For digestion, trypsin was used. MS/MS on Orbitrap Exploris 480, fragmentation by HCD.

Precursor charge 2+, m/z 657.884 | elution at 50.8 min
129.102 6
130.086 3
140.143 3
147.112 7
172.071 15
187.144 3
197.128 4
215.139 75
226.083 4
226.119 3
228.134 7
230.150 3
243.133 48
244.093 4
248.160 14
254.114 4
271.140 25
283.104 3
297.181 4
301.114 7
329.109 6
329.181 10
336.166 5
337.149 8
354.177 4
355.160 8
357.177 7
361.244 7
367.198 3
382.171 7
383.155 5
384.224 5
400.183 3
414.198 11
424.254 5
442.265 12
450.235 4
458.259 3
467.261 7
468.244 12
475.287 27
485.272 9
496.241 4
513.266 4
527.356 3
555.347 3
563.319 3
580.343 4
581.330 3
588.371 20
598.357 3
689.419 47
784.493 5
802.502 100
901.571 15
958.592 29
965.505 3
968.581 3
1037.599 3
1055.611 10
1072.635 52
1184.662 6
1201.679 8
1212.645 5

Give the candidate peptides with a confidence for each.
{"LENGVLTINLTK": 0.99}

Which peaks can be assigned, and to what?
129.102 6 y1-18
130.086 3 y1-17
140.143 3 ?
147.112 7 y1
172.071 15 int. NG
187.144 3 ?
197.128 4 ?
215.139 75 a2
226.083 4 int. EN-18
226.119 3 ?
228.134 7 int. IN
230.150 3 y2-18
243.133 48 b2
244.093 4 int. EN
248.160 14 y2
254.114 4 ?
271.140 25 int. NGV
283.104 3 int. ENG-18
297.181 4 ?
301.114 7 int. ENG
329.109 6 ?
329.181 10 a3
336.166 5 ?
337.149 8 ?
354.177 4 ?
355.160 8 ?
357.177 7 b3
361.244 7 y3
367.198 3 ?
382.171 7 ?
383.155 5 ?
384.224 5 int. NGVL
400.183 3 int. ENGV
414.198 11 b4
424.254 5 ?
442.265 12 int. LTIN
450.235 4 ?
458.259 3 y4-17
467.261 7 ?
468.244 12 ?
475.287 27 y4
485.272 9 a5
496.241 4 b5-17
513.266 4 b5
527.356 3 ?
555.347 3 ?
563.319 3 ?
580.343 4 ?
581.330 3 ?
588.371 20 y5
598.357 3 ?
689.419 47 y6
784.493 5 y7-18
802.502 100 y7
901.571 15 y8
958.592 29 y9
965.505 3 ?
968.581 3 ?
1037.599 3 ?
1055.611 10 y10-17
1072.635 52 y10
1184.662 6 ?
1201.679 8 y11
1212.645 5 ?